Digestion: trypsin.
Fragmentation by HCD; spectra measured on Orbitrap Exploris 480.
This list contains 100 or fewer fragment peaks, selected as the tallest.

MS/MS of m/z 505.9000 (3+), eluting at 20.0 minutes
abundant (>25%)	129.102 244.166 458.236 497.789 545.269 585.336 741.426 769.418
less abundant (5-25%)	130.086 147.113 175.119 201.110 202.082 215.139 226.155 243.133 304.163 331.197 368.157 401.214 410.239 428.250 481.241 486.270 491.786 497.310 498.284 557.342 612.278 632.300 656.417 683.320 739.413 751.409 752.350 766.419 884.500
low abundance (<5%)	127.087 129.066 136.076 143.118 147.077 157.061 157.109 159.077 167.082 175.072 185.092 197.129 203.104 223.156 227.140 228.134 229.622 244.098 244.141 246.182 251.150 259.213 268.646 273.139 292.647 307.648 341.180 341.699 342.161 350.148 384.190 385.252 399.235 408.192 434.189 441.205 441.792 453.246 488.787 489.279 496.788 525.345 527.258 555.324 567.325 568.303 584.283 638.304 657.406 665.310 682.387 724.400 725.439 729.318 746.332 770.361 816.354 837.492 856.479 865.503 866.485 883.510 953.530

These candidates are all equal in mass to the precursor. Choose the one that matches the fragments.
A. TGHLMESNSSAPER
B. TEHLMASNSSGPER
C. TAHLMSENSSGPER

Answer: B
The counts of b and y ions that match are 5 for A, 16 for B and 11 for C.

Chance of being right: 0.99
Peak identities: 458.236 (y(4)) | 545.269 (y(5)) | 175.119 (y(1)) | 632.300 (y(6)) | 401.214 (y(3)) | 481.241 (b(4)) | 368.157 (b(3)) | 683.320 (b(6)) | 201.110 (y(3) 2+) | 612.278 (b(5)) | 752.350 (b(7)-H2O) | 304.163 (y(2)) | 453.246 (a(4)) | 441.205 (y(4)-NH3) | 746.332 (y(7)) | 229.622 (y(4) 2+) | 203.104 (a(2)) | 770.361 (b(7)) | 384.190 (y(3)-NH3) | 527.258 (y(5)-H2O) | 816.354 (y(8)-NH3) | 729.318 (y(7)-NH3) | 157.109 (y(1)-H2O) | 665.310 (b(6)-H2O) | 434.189 (b(8)-NH3 2+) | 584.283 (a(5)) | 408.192 (y(8)-H2O 2+) | 273.139 (y(5) 2+) | 342.161 (b(6) 2+) | 307.648 (y(6)-H2O 2+) | 350.148 (b(3)-H2O)